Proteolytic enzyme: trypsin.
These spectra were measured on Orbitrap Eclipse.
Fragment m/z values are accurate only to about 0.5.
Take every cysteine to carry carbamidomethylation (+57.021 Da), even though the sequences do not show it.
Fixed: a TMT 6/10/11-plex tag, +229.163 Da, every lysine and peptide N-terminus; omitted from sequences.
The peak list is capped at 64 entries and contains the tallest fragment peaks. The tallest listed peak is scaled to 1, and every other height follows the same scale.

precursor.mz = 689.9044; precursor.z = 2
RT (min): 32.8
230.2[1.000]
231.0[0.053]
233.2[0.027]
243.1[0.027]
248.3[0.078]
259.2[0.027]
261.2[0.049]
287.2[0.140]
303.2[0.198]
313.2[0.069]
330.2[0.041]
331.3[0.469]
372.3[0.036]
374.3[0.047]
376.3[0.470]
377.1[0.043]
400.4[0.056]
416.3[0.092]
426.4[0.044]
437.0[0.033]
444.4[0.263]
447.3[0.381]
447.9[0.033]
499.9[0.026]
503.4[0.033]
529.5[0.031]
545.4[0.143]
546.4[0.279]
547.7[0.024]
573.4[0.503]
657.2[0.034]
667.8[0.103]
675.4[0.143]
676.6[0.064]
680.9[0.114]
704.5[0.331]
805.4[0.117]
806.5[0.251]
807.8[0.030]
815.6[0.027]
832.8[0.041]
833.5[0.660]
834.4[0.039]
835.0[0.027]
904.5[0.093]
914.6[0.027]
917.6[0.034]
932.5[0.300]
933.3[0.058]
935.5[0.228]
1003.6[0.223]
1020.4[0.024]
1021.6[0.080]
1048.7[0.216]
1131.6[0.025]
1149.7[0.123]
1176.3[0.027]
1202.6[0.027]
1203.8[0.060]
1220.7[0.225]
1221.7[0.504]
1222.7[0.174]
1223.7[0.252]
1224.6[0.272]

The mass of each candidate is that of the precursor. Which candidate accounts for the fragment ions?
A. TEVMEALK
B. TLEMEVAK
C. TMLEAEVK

TLEMEVAK, labeled B. Totals of matched b and y ions: 4 for A, 14 for B and 8 for C.

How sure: 99%
Matched peaks: a1 = 303.2, b1 = 331.3, y1 = 376.3, y1 iso1 = 377.1, a2 = 416.3, b2-H2O = 426.4, b2 = 444.4, y2 = 447.3, y3-NH3 = 529.5, a3 = 545.4, y3 = 546.4, b3 = 573.4, y4 = 675.4, y4 iso1 = 676.6, prec-H2O++ = 680.9, b4 = 704.5, a5 = 805.4, y5 = 806.5, b5-H2O = 815.6, b5 = 833.5, b5 iso1 = 834.4, a6 = 904.5, b6-H2O = 914.6, y6-H2O = 917.6, b6 = 932.5, b6 iso1 = 933.3, y6 = 935.5, b7 = 1003.6, y7 = 1048.7